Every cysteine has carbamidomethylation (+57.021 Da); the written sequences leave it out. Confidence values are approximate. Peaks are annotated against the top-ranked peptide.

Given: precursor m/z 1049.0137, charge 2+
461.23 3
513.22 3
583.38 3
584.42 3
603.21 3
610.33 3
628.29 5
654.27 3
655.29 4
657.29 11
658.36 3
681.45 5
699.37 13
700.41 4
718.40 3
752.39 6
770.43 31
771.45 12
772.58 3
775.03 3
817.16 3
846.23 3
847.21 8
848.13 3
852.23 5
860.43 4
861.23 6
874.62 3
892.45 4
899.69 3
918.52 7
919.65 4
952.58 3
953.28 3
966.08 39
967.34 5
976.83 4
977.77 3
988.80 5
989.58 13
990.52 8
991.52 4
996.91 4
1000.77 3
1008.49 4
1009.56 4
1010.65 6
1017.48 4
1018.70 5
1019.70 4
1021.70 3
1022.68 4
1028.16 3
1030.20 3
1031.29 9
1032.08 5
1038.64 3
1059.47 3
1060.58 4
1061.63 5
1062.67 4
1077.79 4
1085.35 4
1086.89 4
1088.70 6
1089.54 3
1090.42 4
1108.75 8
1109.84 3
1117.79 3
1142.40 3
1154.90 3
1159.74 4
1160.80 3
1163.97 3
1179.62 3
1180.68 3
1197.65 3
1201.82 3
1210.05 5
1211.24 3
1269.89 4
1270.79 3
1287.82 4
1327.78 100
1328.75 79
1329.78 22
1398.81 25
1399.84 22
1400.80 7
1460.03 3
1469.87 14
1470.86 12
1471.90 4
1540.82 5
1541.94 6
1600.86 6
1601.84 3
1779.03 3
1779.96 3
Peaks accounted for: 718.40 y8+, 918.52 y10+, 989.58 y11+, 1088.70 y12+, 1159.74 y13+, 1327.78 y15+, 1398.81 y16+, 1469.87 y17+, 1540.82 y18+, 699.37 b8+, 770.43 b9+, 1009.56 b12+, 1108.75 b13+, 1179.62 b14+, 1779.03 b21+, 610.33 b7-H2O+, 681.45 b8-H2O+, 752.39 b9-H2O+, 771.45 b9+ iso1, 919.65 y10+ iso1, 990.52 y11+ iso1, 1089.54 y12+ iso1, 1109.84 b13+ iso1, 1160.80 y13+ iso1, 1328.75 y15+ iso1, 1399.84 y16+ iso1, 1470.86 y17+ iso1, 1541.94 y18+ iso1
Peptide: ALDADAAAAPAAVAAEDAAAASGR
Match confidence: 0.99
Mass error: -0.3 ppm
Bonds covered: 10 of 23
Organism: Chlamydomonas reinhardtii
Residues whose order the peaks leave open: A1-A6, P10-A11, A15-E16, D17-A21, S22-R24

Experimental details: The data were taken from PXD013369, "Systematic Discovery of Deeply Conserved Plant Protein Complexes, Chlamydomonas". The sample was sourced from Chlamydomonas reinhardtii. The sample: run type: fraction series; strain: UTEX 2337 (cell wall-less); material: whole cells; extract: nuclear extract (CelLytic PN kit); method: size exclusion fractionation (BioSep-SEC-s4000), Orbitrap Fusion; fraction: 27. The sample was digested using trypsin. Expect fragment mass errors of up to 0.5 m/z.